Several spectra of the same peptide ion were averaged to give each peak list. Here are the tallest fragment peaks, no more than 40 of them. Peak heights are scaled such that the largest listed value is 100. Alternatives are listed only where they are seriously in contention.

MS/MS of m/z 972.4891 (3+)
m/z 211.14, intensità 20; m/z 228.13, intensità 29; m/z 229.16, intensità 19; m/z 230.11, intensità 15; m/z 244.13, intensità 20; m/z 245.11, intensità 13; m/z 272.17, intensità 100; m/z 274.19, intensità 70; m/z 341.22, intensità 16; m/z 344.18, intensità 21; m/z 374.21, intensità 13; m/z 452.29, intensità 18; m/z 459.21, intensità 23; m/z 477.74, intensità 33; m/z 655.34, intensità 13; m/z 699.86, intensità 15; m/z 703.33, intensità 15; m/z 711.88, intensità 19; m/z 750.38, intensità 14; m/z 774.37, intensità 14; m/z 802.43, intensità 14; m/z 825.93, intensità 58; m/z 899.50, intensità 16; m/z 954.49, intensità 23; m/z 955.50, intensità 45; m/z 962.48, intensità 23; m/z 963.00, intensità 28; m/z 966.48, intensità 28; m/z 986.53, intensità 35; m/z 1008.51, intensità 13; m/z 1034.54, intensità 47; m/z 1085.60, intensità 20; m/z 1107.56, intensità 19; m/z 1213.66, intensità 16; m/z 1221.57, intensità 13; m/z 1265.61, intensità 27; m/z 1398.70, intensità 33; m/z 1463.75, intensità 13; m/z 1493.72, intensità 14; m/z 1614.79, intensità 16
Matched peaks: y13+ = 1265.61, y15+ +LD = 1493.72, b9++ = 477.74, b13++ = 655.34, b14++ +I = 711.88, b16++ +LD = 825.93, b19++ +GTD = 962.48, precursor-H2O+++ = 966.48, b19++ 13C = 963.00
Potential peptides:
#1 RPTRAEAGDVANAILDGTDAVMLSGESAK (0.60)

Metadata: organism=Escherichia coli. MS2 fragmentation method: HCD.